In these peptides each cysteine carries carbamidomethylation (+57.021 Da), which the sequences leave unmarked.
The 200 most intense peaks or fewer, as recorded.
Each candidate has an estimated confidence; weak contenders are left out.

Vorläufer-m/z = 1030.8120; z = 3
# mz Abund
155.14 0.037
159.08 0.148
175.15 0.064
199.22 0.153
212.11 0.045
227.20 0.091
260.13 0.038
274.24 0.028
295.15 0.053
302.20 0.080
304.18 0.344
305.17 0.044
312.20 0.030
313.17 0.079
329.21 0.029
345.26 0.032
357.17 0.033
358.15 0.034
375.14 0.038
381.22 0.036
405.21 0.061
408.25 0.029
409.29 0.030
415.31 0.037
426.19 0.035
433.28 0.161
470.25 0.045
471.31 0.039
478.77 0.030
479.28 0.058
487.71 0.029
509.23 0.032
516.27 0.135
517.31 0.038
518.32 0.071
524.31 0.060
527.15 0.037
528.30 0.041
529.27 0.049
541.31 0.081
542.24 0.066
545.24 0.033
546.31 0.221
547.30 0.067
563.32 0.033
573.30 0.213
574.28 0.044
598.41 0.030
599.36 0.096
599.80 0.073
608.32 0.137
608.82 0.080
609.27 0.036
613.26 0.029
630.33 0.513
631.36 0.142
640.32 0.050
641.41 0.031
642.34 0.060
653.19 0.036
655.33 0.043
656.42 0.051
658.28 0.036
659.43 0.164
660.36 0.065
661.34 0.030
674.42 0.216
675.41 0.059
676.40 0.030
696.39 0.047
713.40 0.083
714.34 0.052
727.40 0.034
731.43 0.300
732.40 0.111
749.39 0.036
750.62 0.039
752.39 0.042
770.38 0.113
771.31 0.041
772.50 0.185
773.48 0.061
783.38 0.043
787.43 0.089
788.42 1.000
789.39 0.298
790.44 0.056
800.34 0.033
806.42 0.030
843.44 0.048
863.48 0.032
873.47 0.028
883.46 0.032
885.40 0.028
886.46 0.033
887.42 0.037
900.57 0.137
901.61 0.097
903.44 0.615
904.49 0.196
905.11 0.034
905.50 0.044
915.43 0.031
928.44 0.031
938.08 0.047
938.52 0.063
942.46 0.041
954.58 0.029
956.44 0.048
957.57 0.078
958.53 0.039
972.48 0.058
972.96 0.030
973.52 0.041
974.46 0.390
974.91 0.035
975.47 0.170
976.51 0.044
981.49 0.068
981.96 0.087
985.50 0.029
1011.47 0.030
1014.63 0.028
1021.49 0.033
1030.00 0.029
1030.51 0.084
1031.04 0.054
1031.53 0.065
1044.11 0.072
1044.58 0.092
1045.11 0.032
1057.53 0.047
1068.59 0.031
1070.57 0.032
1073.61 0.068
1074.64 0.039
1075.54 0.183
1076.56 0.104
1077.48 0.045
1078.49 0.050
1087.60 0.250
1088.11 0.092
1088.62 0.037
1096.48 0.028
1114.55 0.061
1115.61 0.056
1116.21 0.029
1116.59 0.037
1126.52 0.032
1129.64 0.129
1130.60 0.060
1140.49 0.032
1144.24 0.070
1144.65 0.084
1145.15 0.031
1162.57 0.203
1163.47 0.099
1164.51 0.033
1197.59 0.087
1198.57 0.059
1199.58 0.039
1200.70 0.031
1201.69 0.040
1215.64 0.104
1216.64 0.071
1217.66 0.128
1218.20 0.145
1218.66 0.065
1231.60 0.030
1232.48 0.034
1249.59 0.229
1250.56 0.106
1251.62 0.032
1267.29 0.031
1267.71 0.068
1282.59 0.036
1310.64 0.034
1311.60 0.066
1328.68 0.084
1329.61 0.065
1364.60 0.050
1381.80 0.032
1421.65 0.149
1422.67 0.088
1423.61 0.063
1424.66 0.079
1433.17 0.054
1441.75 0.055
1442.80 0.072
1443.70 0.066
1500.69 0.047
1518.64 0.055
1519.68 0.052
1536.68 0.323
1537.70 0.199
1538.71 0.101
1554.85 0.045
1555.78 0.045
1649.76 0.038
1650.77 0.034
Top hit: IIPGFMIQGGDPNTIDGDSSTWGTGGPDER (confidence 0.99)
Elemental formula: C132H200N36O48S
Calculated mass: 3089.4036 Da
Precursor mass error: +3.4 ppm
Share of listed intensity explained: 45%
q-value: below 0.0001
Source protein: peptidylprolyl isomerase (Nmar_0007, A9A4Z8)
Taxon: Nitrosopumilus maritimus
Residues whose order the peaks leave open: P3-G4, P12-T14, P27-D28
Fragment annotation: 788.42 y8 | 630.33 y6 | 974.46 y9 | 304.18 y2 | 1536.68 y15 | 731.43 y7 | 789.39 y8 isotope | 1249.59 y12 | 573.30 y5 | 1162.57 y11 | 1537.70 y15 isotope | 772.50 b7 | 1075.54 y10 | 659.43 b6 | 199.22 a2 | 1421.65 y14 | 159.08 immonium W | 631.36 y6 isotope | 900.57 b8 | 516.27 y4 | 1129.64 b11 | 770.38 y8-H2O | 732.40 y7 isotope | 1250.56 y12 isotope | 1076.56 y10 isotope | 1163.47 y11 isotope | 901.61 b8 isotope | 227.20 b2 | 1422.67 y14 isotope | 1144.65 y11-H2O | 713.40 y7-H2O | 957.57 b9 | 660.36 b6 isotope | 175.15 y1 | 773.48 b7 isotope | 1130.60 b11 isotope | 1441.75 b14 | 1364.60 y13 | 1057.53 y10-H2O | 1555.78 b15 isotope | 1554.85 b15 | 574.28 y5 isotope | 528.30 b5 | 771.31 y8-H2O isotope | 958.53 b9 isotope | 517.31 y4 isotope | 1649.76 y16 | 381.22 b4 | 1650.77 y16 isotope | 1014.63 b10

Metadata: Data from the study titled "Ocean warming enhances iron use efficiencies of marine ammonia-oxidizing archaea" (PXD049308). Derived from Nitrosopumilus maritimus SCM1. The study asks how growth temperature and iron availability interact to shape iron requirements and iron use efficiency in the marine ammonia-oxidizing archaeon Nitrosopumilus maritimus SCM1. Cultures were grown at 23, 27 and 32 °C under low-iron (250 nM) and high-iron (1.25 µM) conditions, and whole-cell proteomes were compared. The digesting enzyme was trypsin. Measured on Orbitrap Fusion. The fragment scans are low resolution (about ±0.5 m/z).